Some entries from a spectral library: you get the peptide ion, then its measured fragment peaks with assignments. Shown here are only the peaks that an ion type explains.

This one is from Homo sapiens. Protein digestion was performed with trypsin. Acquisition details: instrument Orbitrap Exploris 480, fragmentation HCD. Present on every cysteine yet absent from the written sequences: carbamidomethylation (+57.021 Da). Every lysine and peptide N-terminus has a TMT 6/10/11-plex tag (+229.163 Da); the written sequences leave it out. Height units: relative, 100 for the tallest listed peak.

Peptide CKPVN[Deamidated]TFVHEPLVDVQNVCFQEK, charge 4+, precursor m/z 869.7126
110.071/100 "imm(H)"
120.081/39 "imm(F)"
133.043/15 "imm(C(cam))"
183.149/20 "PL-28 internal"
211.144/26 "PL internal"
230.171/79 "cleaved tag"
267.109/11 "HE internal"
376.276/73 "y1"
425.243/34 "PLVD internal"
472.296/10 "b4^2+"
505.322/46 "y2"
514.956/29 "b9^3+"
529.807/76 "b5^2+"
557.970/47 "b10^3+"
580.331/12 "b6^2+"
590.320/40 "b11^3+"
616.355/20 "y3-17"
628.012/19 "b12^3+"
628.348/28 "b12^3+ iso1"
633.372/49 "y3"
653.865/38 "b7^2+"
699.380/72 "b14^3+"
703.402/52 "b8^2+"
747.464/15 "b2"
771.927/58 "b9^2+"
772.415/32 "y22^4+"
775.083/12 "b16^3+"
780.443/51 "y4"
836.446/86 "b10^2+"
865.451/9 "precursor-17^4+"
923.456/9 "y5-17"
940.478/75 "y5"
1039.555/30 "y6"
1048.572/25 "b14^2+"
1058.608/29 "b5"
1153.588/23 "y7"
1405.796/11 "b8"
Confidence: very high

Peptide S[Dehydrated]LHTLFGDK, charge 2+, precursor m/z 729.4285
110.071/12 "imm(H)"
120.081/6 "imm(F)"
230.170/100 "cleaved tag"
299.191/17 "b1"
376.276/44 "y1"
384.282/5 "a2"
412.277/11 "b2"
491.303/4 "y2"
521.341/4 "a3"
548.325/16 "y3"
549.335/9 "b3"
622.388/3 "a4"
650.384/8 "b4"
695.392/17 "y4"
720.420/3 "precursor-18^2+"
763.464/6 "b5"
808.476/14 "y5"
909.524/15 "y6"
1046.582/9 "y7"
1082.585/6 "b8"
Confidence: high